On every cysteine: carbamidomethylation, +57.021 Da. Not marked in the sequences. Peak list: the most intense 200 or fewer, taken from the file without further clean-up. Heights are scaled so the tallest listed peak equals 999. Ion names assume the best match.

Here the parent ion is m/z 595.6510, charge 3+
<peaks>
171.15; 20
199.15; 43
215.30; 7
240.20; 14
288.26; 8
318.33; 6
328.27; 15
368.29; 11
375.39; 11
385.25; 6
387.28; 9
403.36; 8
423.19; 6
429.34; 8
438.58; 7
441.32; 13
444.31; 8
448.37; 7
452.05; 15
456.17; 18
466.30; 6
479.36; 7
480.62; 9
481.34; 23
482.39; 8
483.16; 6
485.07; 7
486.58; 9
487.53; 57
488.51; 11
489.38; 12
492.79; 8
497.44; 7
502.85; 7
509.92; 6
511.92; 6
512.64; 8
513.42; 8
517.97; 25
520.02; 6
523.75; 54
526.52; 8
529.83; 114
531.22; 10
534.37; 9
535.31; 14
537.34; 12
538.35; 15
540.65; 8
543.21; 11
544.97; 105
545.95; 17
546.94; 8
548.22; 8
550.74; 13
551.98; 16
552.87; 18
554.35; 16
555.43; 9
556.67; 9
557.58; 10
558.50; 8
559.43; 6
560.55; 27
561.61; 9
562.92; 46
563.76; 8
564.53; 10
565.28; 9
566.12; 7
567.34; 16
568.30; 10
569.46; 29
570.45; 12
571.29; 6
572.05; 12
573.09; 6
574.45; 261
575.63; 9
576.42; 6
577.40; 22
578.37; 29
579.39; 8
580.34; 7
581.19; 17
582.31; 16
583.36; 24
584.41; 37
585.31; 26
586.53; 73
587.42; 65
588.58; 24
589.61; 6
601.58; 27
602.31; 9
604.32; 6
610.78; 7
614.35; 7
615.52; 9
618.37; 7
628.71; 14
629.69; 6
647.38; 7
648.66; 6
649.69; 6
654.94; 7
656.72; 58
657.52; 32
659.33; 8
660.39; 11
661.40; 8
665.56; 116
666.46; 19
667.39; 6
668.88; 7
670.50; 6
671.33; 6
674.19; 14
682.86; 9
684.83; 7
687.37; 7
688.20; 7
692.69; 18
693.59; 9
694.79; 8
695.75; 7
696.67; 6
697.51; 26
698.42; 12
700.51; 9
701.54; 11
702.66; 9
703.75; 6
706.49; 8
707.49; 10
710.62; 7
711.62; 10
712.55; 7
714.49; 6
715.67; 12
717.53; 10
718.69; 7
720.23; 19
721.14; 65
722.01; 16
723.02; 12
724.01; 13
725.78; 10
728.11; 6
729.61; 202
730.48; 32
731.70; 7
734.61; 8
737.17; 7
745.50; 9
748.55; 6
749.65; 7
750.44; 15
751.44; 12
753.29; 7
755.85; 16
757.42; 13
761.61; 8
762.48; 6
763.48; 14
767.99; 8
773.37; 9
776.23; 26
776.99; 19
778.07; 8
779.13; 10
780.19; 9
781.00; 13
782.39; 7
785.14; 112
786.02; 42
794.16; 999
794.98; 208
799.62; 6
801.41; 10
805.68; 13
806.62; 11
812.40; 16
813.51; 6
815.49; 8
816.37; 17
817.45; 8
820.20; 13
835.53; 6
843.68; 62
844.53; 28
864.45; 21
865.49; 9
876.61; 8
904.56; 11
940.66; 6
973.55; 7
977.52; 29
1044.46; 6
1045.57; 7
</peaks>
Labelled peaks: 794.16 (y13++); 729.61 (y12++); 665.56 (y11++); 529.83 (y13+++); 785.14 (y13-H2O++); 544.97 (y9++); 843.68 (y14++); 487.53 (y8++); 199.15 (b2); 584.41 (b5); 601.58 (y10++); 697.51 (b6); 698.42 (b6 13C)
Sequence: VVEQQLDAEIEKLDR
P(correct): 99%
Modified residues: none; Formula: C76H129N21O28; Monoisotopic mass: 1783.9316 Da; Precursor error: -0.2 ppm; Matched intensity: 40%; Cleavages seen: 7 of 14

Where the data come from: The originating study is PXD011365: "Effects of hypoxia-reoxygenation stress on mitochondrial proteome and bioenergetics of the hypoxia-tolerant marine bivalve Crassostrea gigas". The biological material was derived from Magallana gigas. Sample details: material: gill mitochondria; extract: phosphoprotein-enriched mitochondrial proteins. Proteins were digested with trypsin. Fragments were measured at unit resolution, so match them within 0.5 m/z.